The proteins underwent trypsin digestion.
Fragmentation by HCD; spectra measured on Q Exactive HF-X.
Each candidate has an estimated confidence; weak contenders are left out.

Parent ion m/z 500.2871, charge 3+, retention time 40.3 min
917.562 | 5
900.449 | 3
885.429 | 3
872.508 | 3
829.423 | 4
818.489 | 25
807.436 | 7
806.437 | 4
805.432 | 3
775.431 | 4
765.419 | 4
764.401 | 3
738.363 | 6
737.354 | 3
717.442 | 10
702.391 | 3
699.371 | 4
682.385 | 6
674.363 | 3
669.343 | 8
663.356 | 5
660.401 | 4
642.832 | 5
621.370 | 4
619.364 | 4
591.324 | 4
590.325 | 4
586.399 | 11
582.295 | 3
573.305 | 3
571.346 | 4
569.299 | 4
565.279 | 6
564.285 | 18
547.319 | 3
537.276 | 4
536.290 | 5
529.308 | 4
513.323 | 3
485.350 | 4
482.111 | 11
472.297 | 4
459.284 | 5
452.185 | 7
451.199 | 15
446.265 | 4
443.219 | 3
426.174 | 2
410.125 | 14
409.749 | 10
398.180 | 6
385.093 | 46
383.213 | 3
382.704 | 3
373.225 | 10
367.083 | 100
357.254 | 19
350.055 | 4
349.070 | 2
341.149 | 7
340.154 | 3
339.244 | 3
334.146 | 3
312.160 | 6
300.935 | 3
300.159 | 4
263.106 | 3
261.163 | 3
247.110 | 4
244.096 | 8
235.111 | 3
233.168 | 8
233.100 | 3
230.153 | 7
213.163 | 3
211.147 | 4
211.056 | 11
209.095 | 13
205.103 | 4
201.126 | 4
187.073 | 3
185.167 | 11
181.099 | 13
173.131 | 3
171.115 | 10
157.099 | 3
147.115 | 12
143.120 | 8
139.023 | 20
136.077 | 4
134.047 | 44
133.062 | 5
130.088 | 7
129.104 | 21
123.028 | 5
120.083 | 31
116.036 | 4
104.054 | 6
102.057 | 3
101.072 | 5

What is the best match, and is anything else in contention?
{"QPDQIVTMTKPLK": "almost certain"}

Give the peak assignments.
ion	m/z
a1	101.072
Imm-M	104.054
y1-H2O	129.104
y1-NH3	130.088
y1	147.115
b2-NH3	209.095
int TMT	334.146
y3-H2O	339.244
b3	341.149
y3	357.254
y7(2+)	409.749
b4-H2O	451.199
b4-NH3	452.185
y8(2+)	459.284
y4	485.350
b5-H2O	564.285
y10-NH3(2+)	571.346
b5	582.295
y5	586.399
b6-H2O	663.356
y6	717.442
b7-H2O	764.401
y7	818.489
y8	917.562

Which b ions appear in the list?
b3 and b5.

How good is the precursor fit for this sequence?
From the calculated m/z, 500.2814, an error of +11.3 ppm follows.